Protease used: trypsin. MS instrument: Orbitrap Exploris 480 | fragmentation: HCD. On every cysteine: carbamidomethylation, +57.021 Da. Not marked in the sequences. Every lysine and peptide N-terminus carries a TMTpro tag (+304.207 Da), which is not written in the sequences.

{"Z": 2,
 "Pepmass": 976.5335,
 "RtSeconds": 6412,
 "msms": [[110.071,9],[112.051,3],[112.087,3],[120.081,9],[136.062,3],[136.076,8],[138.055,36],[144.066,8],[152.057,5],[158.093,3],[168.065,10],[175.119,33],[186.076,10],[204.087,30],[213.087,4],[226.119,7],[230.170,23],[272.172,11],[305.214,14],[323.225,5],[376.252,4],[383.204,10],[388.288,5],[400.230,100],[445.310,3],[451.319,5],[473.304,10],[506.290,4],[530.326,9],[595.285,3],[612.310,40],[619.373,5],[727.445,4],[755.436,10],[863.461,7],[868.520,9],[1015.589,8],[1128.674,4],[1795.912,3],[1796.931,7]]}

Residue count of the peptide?
Residues: 15.

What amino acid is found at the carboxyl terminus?
Arginine, i.e. R.

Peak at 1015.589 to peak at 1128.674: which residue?
Between the peaks lies a gap of 113.085, matching leucine or isoleucine (L/I), for which the residue mass is 113.084.

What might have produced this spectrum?
PAGPQLFLPDPDPQR (confidence 0.99)

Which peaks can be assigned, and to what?
112.087  imm. R-NH3
120.081  imm. F
158.093  y1-NH3
175.119  y1
213.087  internal PD
226.119  internal PQ
305.214  whole tag
383.204  y3-NH3
400.230  y3
445.310  a2
473.304  b2
530.326  b3
595.285  y5-NH3
612.310  y5
727.445  a5
755.436  b5
868.520  b6
1015.589  b7
1128.674  b8

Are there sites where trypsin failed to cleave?
No.